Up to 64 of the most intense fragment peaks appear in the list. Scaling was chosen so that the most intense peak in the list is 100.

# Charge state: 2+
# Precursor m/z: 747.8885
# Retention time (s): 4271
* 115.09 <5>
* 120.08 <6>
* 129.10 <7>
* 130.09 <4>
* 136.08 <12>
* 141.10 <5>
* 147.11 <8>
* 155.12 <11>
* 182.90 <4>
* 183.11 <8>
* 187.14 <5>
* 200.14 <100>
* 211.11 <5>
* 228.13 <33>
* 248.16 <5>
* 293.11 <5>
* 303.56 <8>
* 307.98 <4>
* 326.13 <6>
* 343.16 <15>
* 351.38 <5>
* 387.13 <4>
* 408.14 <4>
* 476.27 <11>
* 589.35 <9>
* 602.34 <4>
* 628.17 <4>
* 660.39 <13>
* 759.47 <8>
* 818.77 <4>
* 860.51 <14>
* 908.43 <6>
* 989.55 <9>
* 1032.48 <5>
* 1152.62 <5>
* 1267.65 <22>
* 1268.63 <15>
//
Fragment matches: 147.11 (y1); 248.16 (y2); 476.27 (y4); 589.35 (y5); 660.39 (y6); 759.47 (y7); 860.51 (y8); 989.55 (y9); 1152.62 (y10); 1267.65 (y11); 228.13 (b2); 343.16 (b3); 129.10 (y1-H2O); 130.09 (y1-NH3); 211.11 (b2-NH3); 326.13 (b3-NH3); 200.14 (a2); 293.11 (int YE); 408.14 (int DYE); 136.08 (imm. Y)
Match: NIDYETVAIN[Deamidated]LTK
Confidence in the match: probable
Molecular formula: C66H107N15O24 | Mass error: +0.7 ppm | Matched intensity: 74% | Bond coverage: 10 of 12 | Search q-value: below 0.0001 | Protein: Maleylacetoacetate isomerase (GSTZ1, A0AAA9TXU3) | Residues: 147-159 | Species: Bos taurus | Observed mass: 1493.762 Da

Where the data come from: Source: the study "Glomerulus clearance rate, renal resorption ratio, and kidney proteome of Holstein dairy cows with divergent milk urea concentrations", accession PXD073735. This sample is of Bos taurus origin. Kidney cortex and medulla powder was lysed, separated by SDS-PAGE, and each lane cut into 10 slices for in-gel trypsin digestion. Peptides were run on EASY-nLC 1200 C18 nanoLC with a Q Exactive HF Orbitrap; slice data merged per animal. Sample conditions: strain: German Holstein; material: kidney cortex and medulla; medium: total mixed ration, 15% crude protein. The proteins underwent trypsin digestion. These spectra were measured on Q Exactive HF.